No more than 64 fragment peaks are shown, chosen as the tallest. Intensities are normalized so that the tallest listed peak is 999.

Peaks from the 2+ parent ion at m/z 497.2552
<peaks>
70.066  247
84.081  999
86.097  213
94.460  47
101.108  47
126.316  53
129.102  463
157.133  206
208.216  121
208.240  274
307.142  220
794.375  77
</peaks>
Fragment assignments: immonium K-NH3 (84.081) | y1-H2O (129.102) | y2 (307.142) | immonium L/I (86.097) | y7 (794.375) | a1 (101.108)
Putative peptide: KAISATDC[Carbamidomethyl]K, 90%
Calculated mass: 992.4961 Da; Mass error: -0.2 ppm; Share of listed intensity explained: 68%; Cleavages seen: 2 of 8; Protein match: Venom protein (A0A646QCV0); Protein positions: 33-41

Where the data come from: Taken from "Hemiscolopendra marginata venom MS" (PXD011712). Biological source: Hemiscolopendra marginata. Sample details: material: whole venom; treatment: spiked with E. coli protein standards. Proteins were proteolysed with trypsin. Measurements were performed with Q Exactive as the instrument.